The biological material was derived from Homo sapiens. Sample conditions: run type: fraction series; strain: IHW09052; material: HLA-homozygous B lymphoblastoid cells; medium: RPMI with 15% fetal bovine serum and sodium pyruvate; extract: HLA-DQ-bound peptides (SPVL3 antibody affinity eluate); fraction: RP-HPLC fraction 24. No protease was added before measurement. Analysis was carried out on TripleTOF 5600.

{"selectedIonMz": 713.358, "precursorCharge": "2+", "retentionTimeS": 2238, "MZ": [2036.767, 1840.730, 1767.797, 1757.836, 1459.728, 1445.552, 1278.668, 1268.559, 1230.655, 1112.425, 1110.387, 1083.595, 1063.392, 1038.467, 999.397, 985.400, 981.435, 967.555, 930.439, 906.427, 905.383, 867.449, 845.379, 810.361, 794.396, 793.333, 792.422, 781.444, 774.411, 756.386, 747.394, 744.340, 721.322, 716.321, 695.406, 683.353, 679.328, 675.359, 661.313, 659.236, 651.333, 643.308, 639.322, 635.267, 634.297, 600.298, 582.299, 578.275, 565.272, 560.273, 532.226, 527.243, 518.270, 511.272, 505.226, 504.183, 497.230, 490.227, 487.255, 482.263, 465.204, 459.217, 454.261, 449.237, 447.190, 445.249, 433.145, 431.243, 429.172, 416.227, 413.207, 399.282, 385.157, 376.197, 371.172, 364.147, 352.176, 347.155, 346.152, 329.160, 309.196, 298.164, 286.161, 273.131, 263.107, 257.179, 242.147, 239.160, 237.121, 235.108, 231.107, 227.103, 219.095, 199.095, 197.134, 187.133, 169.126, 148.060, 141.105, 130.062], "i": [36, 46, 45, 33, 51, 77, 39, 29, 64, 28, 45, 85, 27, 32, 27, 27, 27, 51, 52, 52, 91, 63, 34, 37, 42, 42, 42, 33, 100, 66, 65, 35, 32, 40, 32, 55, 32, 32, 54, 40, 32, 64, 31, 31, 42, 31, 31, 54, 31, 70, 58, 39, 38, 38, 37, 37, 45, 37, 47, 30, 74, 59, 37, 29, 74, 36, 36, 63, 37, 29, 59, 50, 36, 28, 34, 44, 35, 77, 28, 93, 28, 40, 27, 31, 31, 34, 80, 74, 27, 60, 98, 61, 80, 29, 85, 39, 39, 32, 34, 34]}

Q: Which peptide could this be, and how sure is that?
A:
1) TDFTLTISSLQAE (confidence 99%)

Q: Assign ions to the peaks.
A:
- 774.411: b7-18
- 219.095: y2
- 347.155: y3
- 447.190: b4-18
- 465.204: b4
- 560.273: b5-18
- 747.394: y7
- 661.313: b6-18
- 578.275: b5
- 364.147: b3
- 634.297: y6
- 792.422: b7
- 1278.668: b12
- 148.060: y1
- 679.328: b6
- 651.333: a6

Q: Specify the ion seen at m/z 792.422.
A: m/z: 792.422 | Ion: b7 | Description: the first 7 residues (TDFTLTI), charge 1+